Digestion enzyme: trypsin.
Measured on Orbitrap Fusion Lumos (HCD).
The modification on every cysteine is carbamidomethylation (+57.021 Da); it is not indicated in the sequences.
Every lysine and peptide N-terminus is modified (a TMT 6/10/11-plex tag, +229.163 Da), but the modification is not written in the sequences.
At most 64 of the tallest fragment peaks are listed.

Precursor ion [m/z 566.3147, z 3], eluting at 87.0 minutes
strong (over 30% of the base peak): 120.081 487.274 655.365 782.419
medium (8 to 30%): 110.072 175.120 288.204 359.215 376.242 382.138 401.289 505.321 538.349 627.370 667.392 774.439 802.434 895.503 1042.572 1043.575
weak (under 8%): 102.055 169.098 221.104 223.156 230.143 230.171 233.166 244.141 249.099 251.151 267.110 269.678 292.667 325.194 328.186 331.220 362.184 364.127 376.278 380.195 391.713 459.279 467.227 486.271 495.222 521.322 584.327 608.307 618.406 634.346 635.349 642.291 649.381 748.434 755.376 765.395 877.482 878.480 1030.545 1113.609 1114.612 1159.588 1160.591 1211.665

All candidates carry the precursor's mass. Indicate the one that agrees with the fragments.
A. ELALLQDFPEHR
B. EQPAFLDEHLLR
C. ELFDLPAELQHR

B
Match counts for b and y ions: 2 for A, 18 for B and 2 for C.

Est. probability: 99%
Annotation:
m/z 102.055: immonium E
m/z 110.072: immonium H
m/z 120.081: immonium F
m/z 169.098: int PA
m/z 175.120: y1
m/z 223.156: int HL-CO
m/z 230.171: cleaved tag
m/z 249.099: int EH-H2O
m/z 251.151: int HL
m/z 267.110: int EH
m/z 269.678: y4^2
m/z 288.204: y2
m/z 325.194: y5-H2O^2
m/z 331.220: a1
m/z 359.215: b1
m/z 362.184: int EHL-H2O
m/z 364.127: int DEH-H2O
m/z 380.195: int EHL
m/z 382.138: int DEH
m/z 391.713: y6^2
m/z 401.289: y3
m/z 459.279: a2
m/z 487.274: b2
m/z 495.222: int LDEH
m/z 521.322: y4-NH3
m/z 538.349: y4
m/z 584.327: b3
m/z 627.370: a4
m/z 649.381: y5-H2O
m/z 655.365: b4
m/z 667.392: y5
m/z 765.395: y6-NH3
m/z 774.439: a5
m/z 782.419: y6
m/z 802.434: b5
m/z 878.480: y7-NH3
m/z 895.503: y7
m/z 1030.545: b7
m/z 1042.572: y8
m/z 1043.575: y8 iso1
m/z 1113.609: y9
m/z 1114.612: y9 iso1
m/z 1159.588: b8
m/z 1160.591: b8 iso1